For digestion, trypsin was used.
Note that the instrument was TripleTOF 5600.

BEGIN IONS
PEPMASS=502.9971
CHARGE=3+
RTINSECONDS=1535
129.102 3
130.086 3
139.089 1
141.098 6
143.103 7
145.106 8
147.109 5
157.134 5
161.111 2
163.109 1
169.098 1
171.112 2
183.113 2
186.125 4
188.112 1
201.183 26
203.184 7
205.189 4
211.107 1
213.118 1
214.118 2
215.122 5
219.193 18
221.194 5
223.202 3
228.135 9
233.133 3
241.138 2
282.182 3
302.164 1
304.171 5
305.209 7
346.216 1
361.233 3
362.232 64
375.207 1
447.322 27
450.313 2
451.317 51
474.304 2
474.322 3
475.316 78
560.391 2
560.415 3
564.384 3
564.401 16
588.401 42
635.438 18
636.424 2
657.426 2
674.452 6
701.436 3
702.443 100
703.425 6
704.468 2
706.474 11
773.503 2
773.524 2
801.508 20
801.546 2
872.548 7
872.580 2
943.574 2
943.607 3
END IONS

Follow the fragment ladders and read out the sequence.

The precursor is at m/z 502.9971, its charge is 3+, and its neutral mass is 1505.969 Da.

y series read C-terminus first; origin at water plus a proton (19.018):
y1 451.317: +432.299 = K(+304.21)
y2 564.401: +113.084 = L/I
y3 635.438: +71.037 = A
y4 706.474: +71.036 = A
Final y -> MH+: 800.50 = a gap that this step does not resolve

b ladder as read from the N-terminus, with a proton (1.007) as the base:
b1 362.232: +361.225 = G with the terminal +304.21
b2 475.316: +113.084 = L/I
b3 588.401: +113.085 = L/I
b4 702.443: +114.042 = N
b5 801.508: +99.065 = V
b6 872.548: +71.040 = A
The gap from the last b ion to the whole peptide (MH+, less water) is 616.42, which corresponds to a gap that this step does not resolve

matched_peptide = (itraq8)-GILNVAAIK(itraq8); calculated_mass = 1505.975 Da. These steps cannot tell L from I.

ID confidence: confident
Annotation:
171.112  internal VA
186.125  internal NV-CO
214.118  internal NV
228.135  internal LN
305.209  intact tag
362.232  b1
447.322  a2
451.317  y1
475.316  b2
564.401  y2
588.401  b3
635.438  y3
674.452  a4
702.443  b4
706.474  y4
801.508  b5
872.548  b6